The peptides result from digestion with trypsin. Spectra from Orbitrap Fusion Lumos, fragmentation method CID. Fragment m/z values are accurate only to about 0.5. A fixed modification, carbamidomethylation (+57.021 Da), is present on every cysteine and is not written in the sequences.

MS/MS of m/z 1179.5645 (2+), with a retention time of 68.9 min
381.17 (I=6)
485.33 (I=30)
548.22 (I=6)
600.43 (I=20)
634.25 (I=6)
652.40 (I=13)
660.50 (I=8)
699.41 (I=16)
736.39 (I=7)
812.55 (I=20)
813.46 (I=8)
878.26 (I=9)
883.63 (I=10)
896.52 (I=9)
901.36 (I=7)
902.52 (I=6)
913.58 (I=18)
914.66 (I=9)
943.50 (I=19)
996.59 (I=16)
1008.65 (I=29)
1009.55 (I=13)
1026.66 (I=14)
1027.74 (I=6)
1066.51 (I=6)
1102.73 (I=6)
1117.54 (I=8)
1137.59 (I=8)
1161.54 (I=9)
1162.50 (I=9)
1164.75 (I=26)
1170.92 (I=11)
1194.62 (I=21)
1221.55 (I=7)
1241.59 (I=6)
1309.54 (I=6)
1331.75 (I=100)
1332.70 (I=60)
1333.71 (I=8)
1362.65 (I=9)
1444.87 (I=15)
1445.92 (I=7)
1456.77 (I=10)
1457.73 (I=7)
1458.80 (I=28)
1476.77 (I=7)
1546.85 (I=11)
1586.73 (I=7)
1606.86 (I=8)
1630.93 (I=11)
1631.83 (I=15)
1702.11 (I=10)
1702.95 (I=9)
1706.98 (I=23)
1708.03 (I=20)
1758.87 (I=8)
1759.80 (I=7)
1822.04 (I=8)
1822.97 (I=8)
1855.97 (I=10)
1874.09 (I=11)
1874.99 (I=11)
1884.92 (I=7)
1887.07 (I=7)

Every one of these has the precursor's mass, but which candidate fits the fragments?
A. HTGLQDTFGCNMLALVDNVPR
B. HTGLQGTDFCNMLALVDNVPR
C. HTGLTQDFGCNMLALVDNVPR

A; HTGLQDTFGCNMLALVDNVPR.

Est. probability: 0.90
Fragment annotation: y_4 485.33; y_13 1458.80; y_15 1706.98; y_15 M+1 1708.03; y_5 600.43; y_7 812.55; y_6 699.41; y_9 996.59; a_15 1631.83; b_6 652.40; b_17 1874.09; parent-18^2 1170.92; b_17 M+1 1874.99; b_14 1546.85; y_8 883.63; b_17-18 1855.97; b_12 1362.65; y_7 M+1 813.46; b_10 1117.54; b_16 1758.87; y_16 M+1 1822.97; y_16 1822.04; b_7-17 736.39; b_16 M+1 1759.80; a_4 381.17; b_6-18 634.25